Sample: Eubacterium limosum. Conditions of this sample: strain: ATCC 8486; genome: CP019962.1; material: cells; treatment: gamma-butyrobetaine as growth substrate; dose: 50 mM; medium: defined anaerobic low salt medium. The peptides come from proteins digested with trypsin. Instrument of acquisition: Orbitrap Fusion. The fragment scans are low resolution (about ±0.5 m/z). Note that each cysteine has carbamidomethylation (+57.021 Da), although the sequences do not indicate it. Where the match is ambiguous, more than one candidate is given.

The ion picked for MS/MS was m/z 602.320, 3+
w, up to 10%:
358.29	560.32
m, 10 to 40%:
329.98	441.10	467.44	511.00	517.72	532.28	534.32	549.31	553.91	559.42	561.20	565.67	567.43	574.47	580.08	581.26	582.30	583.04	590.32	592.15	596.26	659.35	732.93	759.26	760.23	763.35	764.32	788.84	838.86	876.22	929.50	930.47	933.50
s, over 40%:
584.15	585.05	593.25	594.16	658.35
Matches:
1. KPM[+15.9949]YNILGITPHNYK (99%)
Calculated monoisotopic mass: 1803.9342 Da
Bond coverage: 7 of 14
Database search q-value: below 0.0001
Measured neutral mass: 1803.938 Da
Stretches of unproven order: P2-I6, H12-K15
Fragment ions:
467.44: b8^2
561.20: y4
574.47: b10^2
596.26: parent-18^3
658.35: y5
659.35: y5 13C
759.26: y6
760.23: y6 13C
763.35: b6
764.32: b6 13C
838.86: y14^2
929.50: y8
930.47: y8 13C
933.50: b8